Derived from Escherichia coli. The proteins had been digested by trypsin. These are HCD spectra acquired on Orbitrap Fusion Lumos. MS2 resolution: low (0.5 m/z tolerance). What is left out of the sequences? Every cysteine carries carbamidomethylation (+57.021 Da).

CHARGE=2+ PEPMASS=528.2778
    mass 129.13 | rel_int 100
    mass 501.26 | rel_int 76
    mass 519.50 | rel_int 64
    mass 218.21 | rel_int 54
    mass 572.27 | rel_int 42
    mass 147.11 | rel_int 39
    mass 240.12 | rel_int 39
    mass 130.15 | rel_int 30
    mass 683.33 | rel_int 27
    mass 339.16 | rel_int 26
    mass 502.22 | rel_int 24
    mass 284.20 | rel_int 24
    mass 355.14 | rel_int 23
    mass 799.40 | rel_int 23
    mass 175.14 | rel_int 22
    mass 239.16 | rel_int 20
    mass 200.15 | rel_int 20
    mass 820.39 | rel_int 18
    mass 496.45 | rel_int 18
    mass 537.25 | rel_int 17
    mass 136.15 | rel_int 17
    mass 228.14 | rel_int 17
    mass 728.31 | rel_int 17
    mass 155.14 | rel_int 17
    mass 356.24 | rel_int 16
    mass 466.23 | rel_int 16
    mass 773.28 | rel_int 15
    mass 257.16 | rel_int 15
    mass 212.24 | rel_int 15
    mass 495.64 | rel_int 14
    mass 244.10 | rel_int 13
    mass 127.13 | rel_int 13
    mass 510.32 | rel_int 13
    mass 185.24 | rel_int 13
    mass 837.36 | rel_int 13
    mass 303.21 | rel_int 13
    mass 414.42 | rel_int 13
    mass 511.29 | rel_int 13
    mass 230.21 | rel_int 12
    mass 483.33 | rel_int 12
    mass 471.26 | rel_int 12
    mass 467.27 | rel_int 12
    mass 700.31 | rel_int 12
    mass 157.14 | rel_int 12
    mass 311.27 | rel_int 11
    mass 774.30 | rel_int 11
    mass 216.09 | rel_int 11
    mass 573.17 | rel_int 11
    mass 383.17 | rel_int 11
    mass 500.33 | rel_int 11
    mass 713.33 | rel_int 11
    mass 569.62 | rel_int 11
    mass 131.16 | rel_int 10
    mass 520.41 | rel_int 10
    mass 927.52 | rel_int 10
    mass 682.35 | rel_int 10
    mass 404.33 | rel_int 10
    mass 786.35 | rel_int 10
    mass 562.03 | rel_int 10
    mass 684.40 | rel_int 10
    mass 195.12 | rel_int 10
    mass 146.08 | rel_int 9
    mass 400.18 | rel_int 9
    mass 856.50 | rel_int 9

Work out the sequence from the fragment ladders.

At charge 2+, a precursor m/z of 528.2778 gives a neutral mass of 1054.541 Da.

Beginning at water plus a proton (19.018), read the y ions from the C-terminus:
y1 147.11: +128.09 = K/Q
y2 218.21: +71.10 = A
y? 404.33: +186.12 = a gap (could be W, or A + D, or E + G, or S + V, in either order)
y? 501.26: +96.93 = P
y? 572.27: +71.01 = A
y? 700.31: +128.04 = K/Q
y? 799.40: +99.09 = V
y? 927.52: +128.12 = K/Q
Subtracting the last y ion from MH+: 128.03 = K/Q

The steps fix (K/Q)(K/Q)V(K/Q)AP[186.12]A(K/Q), where a mass stands for residues that they leave open.

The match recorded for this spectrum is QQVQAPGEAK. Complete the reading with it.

186.12 = GE (calculated 186.064)
The peptide's calculated mass is 1054.541 Da.

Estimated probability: 99%
Assignments:
ion	m/z
y1-H2O	129.13
y1	147.11
y2-H2O	200.15
y2	218.21
b2-H2O	239.16
b2-NH3	240.12
b2	257.16
b3-NH3	339.16
y8++	400.18
y4	404.33
b4-H2O	466.23
y5	501.26
y5 isotope	502.22
p-H2O++	519.50
b5-H2O	537.25
y6	572.27
y6 isotope	573.17
y7-H2O	682.35
y7-NH3	683.33
y7-NH3 isotope	684.40
y7	700.31
y8	799.40
b8-H2O	820.39
y9	927.52